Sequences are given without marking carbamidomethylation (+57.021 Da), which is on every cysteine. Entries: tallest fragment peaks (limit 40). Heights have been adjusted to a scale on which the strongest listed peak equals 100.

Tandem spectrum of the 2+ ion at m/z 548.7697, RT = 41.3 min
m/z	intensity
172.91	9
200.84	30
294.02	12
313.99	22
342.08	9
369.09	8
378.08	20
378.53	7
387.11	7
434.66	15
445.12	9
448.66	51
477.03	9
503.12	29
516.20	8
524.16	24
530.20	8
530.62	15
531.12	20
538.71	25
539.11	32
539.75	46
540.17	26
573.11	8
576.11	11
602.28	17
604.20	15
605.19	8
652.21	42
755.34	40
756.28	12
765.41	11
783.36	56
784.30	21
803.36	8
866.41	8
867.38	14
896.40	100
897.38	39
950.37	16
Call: AELMQTEFK - very high, 99%
Chemical formula: C48H77N11O16S; Theoretical neutral mass: 1095.5270 Da; Mass error: -2.0 ppm; Intensity explained: 57%; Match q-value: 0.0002; Neutral mass: 1095.525 Da; Order taken from the database: A1-E2, T6-E7
Annotated peaks: a2 = 172.91; b2 = 200.84; y2 = 294.02; b3 = 313.99; b4 = 445.12; y7++ = 448.66; y4 = 524.16; parent-H2O++ = 539.75; b5 = 573.11; y5 = 652.21; y6 = 783.36; y6 isotope = 784.30; b7 = 803.36; y7 = 896.40; y7 isotope = 897.38; b8 = 950.37

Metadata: The sample comes from Rhizobium cf. leguminosarum. Conditions of this sample: material: whole cell lysate; treatment: sulfoquinovose. The protein sample was treated with trypsin for digestion. Fragment spectra were generated by CID and measured on LTQ Orbitrap Elite. Fragment tolerance: 0.5 m/z.